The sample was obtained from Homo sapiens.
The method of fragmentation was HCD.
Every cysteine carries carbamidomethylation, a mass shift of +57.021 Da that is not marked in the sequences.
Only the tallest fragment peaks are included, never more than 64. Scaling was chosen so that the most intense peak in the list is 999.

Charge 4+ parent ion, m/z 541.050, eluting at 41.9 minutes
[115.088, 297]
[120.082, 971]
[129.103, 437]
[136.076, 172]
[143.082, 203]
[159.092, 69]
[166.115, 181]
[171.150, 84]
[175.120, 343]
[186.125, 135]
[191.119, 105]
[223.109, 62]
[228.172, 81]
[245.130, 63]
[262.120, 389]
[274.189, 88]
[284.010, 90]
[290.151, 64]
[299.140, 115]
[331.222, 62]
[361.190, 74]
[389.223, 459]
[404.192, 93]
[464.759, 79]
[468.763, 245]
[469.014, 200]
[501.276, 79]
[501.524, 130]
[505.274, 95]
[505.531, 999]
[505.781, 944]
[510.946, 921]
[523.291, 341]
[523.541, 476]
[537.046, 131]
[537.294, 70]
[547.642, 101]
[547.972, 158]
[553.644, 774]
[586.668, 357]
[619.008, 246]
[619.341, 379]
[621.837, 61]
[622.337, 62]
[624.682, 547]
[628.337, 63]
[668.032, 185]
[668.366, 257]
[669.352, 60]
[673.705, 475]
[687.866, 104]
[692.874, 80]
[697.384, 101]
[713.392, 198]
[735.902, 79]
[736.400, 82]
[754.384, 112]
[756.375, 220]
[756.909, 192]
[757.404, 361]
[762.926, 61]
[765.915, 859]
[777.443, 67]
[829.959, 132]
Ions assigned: 175.120 = y1, 331.222 = y2, 166.115 = y2 2+, 777.443 = y6, 389.223 = y6 2+, 765.915 = y13 2+, 510.946 = y13 3+, 829.959 = y14 2+, 553.644 = y14 3+, 586.668 = y15 3+, 624.682 = y16 3+, 468.763 = y16 4+, 673.705 = y17 3+, 505.531 = y17 4+, 697.384 = y18 3+, 523.291 = y18 4+, 143.082 = b2, 290.151 = b3, 404.192 = b4, 692.874 = b13 2+, 756.909 = y13-H2O 2+, 757.404 = y13-NH3 2+, 115.088 = a2, 228.172 = int. VK, 262.120 = int. FN, 361.190 = int. FNV, 120.082 = F immonium, 469.014 = y16 4+ 13C, 505.781 = y17 4+ 13C, 523.541 = y18 4+ 13C
Best hit: AAFNVKPQGSRLDLFGERR (prob. 0.99)
Modified residues: none | Elemental formula: C95H153N31O27 | Neutral mass: 2160.171 Da | Order taken from the database: P7-D13, L14-E17